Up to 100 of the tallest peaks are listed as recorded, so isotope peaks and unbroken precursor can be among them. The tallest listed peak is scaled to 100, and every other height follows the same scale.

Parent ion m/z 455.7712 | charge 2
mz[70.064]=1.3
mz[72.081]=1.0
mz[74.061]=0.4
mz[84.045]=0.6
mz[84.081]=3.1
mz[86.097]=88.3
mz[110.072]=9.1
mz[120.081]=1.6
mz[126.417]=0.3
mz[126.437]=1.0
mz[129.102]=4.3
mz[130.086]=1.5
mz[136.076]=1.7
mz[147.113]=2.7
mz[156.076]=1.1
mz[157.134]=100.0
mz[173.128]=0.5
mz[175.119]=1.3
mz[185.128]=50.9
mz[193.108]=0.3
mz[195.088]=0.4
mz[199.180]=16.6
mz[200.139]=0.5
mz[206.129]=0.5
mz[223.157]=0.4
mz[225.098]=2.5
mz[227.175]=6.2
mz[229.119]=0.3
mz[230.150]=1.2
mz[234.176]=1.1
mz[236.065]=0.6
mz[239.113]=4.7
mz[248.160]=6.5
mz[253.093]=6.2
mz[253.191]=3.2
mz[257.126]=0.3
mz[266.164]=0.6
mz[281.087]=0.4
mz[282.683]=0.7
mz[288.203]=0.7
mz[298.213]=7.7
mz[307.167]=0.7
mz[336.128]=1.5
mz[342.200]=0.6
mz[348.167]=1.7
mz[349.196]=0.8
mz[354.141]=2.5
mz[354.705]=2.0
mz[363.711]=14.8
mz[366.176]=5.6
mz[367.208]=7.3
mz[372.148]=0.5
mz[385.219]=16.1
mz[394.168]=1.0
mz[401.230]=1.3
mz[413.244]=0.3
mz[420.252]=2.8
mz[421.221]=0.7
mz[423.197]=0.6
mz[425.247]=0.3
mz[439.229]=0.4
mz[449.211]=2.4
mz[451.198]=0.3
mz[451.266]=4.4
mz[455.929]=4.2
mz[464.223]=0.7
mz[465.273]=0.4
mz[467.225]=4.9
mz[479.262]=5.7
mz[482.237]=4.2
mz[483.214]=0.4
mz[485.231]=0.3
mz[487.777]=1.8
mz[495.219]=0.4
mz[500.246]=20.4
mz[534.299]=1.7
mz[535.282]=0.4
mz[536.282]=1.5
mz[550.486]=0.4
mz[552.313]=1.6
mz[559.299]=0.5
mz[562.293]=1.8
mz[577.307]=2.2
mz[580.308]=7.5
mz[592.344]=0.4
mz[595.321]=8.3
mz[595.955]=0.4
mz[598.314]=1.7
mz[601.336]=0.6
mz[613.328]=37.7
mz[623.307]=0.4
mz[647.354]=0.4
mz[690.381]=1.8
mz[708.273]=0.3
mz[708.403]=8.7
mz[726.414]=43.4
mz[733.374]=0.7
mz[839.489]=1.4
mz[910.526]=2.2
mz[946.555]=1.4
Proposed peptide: ALLLDHTK
Confidence: near certain
PTMs: none | Formula: C41H71N11O12 | Monoisotopic mass: 909.5284 Da | Precursor mass error: -0.6 ppm | Backbone bonds with an ion: 7 of 7 | Protein: RRM domain-containing protein (SMACR_00702, A0A8S8ZWS9) | Position in protein: 55-62 | Taxon: Sordaria macrospora | Measured neutral mass: 909.528 Da | Cleavage: one end was not made by the enzyme | Order not fixed by the main ion series: none
Fragment assignments:
imm. T: 74.061
imm. K-17: 84.081
imm. L/I: 86.097
imm. H: 110.072
y1-18: 129.102
y1-17: 130.086
y1: 147.113
a2: 157.134
b2: 185.128
LL-28 internal: 199.180
DH-28 internal: 225.098
LL internal: 227.175
LD internal: 229.119
y2-18: 230.150
HT internal: 239.113
y2: 248.160
DH internal: 253.093
b3: 298.213
y5^2+: 307.167
DHT-18 internal: 336.128
LLD internal: 342.200
DHT internal: 354.141
y6-18^2+: 354.705
y6^2+: 363.711
LDH internal: 366.176
y3-18: 367.208
y3: 385.219
y7^2+: 420.252
LDHT internal: 467.225
LLDH internal: 479.262
y4-18: 482.237
y4: 500.246
y5-18: 595.321
y5: 613.328
y6-18: 708.403
y6: 726.414

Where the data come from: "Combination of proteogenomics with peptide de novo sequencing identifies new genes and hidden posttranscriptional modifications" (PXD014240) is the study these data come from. The sample material stems from Sordaria macrospora. The sample: strain: R19027 (wild type); genotype: wild type; genome: PRJNA391581; material: mycelium; time: 7 days; medium: BMM liquid medium; method: trypsin digestion, pH 8. The proteins underwent trypsin digestion.